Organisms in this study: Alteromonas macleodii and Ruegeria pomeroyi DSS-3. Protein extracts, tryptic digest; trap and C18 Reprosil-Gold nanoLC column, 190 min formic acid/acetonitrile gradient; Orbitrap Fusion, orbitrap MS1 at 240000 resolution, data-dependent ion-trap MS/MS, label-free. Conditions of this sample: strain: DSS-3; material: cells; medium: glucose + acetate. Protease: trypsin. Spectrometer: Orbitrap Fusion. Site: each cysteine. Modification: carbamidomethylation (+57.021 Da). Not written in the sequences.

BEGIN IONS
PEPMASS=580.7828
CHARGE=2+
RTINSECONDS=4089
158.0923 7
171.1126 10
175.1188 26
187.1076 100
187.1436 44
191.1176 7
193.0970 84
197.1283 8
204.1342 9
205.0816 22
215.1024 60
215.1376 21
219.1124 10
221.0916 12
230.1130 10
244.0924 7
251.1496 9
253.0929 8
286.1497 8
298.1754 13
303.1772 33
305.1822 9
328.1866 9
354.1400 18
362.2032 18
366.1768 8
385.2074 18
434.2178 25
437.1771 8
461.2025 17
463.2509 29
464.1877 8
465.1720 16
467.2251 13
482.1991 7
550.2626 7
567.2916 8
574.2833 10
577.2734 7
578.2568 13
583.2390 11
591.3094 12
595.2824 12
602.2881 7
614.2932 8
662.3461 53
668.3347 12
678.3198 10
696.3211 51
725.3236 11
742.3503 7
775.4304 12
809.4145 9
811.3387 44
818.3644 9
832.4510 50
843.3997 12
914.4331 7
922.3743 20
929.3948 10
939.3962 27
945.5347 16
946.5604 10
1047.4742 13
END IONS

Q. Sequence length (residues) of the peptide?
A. The peptide is 10 residues long.

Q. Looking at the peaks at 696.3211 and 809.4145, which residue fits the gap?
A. The difference is 113.0934, which corresponds to leucine or isoleucine (L/I), residue mass 113.0841.

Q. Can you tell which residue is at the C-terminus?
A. Aspartate, i.e. D.

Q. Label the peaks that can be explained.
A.
- 205.0816: y(2) +AD
- 602.2881: y(5) +HLF
- 818.3644: y(7) +TD
- 1047.4742: y(9) +TQ
- 215.1376: b(2) +IT
- 696.3211: b(6)
- 809.4145: b(7) +L
- 929.3948: y(8)-NH3
- 197.1283: b(2)-H2O
- 678.3198: b(6)-H2O
- 187.1436: a(2)
- 668.3347: a(6)

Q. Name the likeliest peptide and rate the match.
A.
* ITQTDHLFAD, 99%
Probable second peptide in the scan: DVLGIAQTGTGK [z=2] - y(2) 204.1342, b(2) 215.1024, y(3) 305.1822, b(3) 328.1866, y(4) 362.2032, b(4) 385.2074, y(5) 463.2509, y(6) 591.3094, y(7) 662.3461, y(8) 775.4304, y(9) 832.4510, y(10) 945.5347